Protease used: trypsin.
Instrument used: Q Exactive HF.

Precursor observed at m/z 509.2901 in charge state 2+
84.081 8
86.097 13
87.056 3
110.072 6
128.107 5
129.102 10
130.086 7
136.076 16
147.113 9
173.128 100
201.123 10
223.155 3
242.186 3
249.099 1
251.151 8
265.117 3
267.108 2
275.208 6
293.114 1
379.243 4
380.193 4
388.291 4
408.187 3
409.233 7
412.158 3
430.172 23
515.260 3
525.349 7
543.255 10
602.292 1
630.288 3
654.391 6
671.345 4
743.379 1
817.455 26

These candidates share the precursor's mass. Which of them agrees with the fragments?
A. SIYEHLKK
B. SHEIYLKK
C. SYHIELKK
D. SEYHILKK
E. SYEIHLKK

Candidate A: SIYEHLKK.

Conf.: 99%
Labelled peaks:
mz,ion
147.11,y1
275.21,y2
388.29,y3
525.35,y4
654.39,y5
817.46,y6
409.23,y6(2+)
201.12,b2
630.29,b5
743.38,b6
129.10,y1-H2O
130.09,y1-NH3
173.13,a2
602.29,a5
223.16,int(HL-CO)
242.19,int(LK)
249.10,int(EH-H2O)
251.15,int(HL)
265.12,int(YE-CO)
267.11,int(EH)
293.11,int(YE)
379.24,int(HLK)
380.19,int(EHL)
412.16,int(YEH-H2O)
430.17,int(YEH)
543.26,int(IYEH)
84.08,K-NH3 immonium
86.10,L/I immonium
110.07,H immonium
136.08,Y immonium